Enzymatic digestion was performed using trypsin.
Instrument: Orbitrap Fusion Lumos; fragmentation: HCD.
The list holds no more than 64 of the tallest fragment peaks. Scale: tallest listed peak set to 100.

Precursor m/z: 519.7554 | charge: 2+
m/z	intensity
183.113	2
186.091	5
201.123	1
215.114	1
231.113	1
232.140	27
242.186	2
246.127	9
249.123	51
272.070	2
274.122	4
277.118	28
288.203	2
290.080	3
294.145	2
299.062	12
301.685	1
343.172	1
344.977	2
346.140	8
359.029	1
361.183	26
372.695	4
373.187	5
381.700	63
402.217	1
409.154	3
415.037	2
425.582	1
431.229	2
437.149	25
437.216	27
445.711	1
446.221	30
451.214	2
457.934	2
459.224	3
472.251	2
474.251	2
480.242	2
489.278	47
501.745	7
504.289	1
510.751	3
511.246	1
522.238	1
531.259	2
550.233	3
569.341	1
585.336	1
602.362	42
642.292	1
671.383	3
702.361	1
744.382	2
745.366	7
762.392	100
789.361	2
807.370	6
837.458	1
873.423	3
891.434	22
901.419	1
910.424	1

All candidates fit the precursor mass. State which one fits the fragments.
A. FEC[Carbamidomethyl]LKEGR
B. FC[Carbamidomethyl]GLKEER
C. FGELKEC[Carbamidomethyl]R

Selected: A, FEC[Carbamidomethyl]LKEGR. Matching b and y ions: 13 for A, 2 for B and 2 for C.

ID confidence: 99%
Peak assignments: 215.114 is y2-NH3 | 232.140 is y2 | 242.186 is LK internal | 246.127 is C[Carbamidomethyl]L-CO internal | 249.123 is a2 | 272.070 is EC[Carbamidomethyl]-H2O internal | 274.122 is C[Carbamidomethyl]L internal | 277.118 is b2 | 290.080 is EC[Carbamidomethyl] internal | 301.685 is y5²⁺ | 343.172 is y3-H2O | 361.183 is y3 | 372.695 is y6-H2O²⁺ | 373.187 is y6-NH3²⁺ | 381.700 is y6²⁺ | 402.217 is C[Carbamidomethyl]LK internal | 409.154 is a3 | 437.149 is b3 | 437.216 is y7-H2O²⁺ | 446.221 is y7²⁺ | 472.251 is y4-NH3 | 489.278 is y4 | 510.751 is parent-H2O²⁺ | 511.246 is parent-NH3²⁺ | 522.238 is a4 | 531.259 is EC[Carbamidomethyl]LK internal | 550.233 is b4 | 585.336 is y5-NH3 | 602.362 is y5 | 744.382 is y6-H2O | 745.366 is y6-NH3 | 762.392 is y6 | 789.361 is b6-H2O | 807.370 is b6 | 873.423 is y7-H2O | 891.434 is y7